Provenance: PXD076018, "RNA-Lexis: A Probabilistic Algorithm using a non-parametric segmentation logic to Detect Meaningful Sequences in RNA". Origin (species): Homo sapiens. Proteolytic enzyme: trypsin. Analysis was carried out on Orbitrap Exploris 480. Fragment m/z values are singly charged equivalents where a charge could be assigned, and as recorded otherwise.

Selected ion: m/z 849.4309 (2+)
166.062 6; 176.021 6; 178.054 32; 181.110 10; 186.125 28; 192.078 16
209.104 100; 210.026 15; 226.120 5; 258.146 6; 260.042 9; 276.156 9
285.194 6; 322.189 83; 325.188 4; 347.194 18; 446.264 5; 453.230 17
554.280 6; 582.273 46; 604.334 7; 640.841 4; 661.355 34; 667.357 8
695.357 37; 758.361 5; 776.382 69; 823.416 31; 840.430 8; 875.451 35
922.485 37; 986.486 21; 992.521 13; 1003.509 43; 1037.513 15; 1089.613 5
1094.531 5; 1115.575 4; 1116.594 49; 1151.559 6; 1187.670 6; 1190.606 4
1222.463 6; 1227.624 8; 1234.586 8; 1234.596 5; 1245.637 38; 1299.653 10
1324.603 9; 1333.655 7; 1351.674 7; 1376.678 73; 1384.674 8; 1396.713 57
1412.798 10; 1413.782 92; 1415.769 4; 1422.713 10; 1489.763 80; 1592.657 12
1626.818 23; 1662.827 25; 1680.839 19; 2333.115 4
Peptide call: AHLMEIQVN[Deamidated]GGTVAEK
Confidence: very high, 99%
Chemical formula: C72H120N20O25S
Calculated mass: 1696.8454 Da
Matched intensity: 68%
Bonds covered: 14 of 15
Species: Homo sapiens
Neutral mass: 1696.847 Da
Order not fixed by the main ion series: E15-K16
Explained peaks:
- 276.16: y2
- 347.19: y3
- 446.26: y4
- 604.33: y6
- 661.36: y7
- 776.38: y8
- 875.45: y9
- 1003.51: y10
- 1116.59: y11
- 1245.64: y12
- 1376.68: y13
- 1489.76: y14
- 1626.82: y15
- 209.10: b2
- 322.19: b3
- 453.23: b4
- 582.27: b5
- 695.36: b6
- 823.42: b7
- 922.49: b8
- 1037.51: b9
- 1094.53: b10
- 1151.56: b11
- 1351.67: b13
- 1422.71: b14
- 258.15: y2-H2O
- 986.49: y10-NH3
- 1227.62: y12-H2O
- 1234.59: b12-H2O
- 1333.66: b13-H2O
- 181.11: a2
- 554.28: a5
- 840.43: parent-H2O^2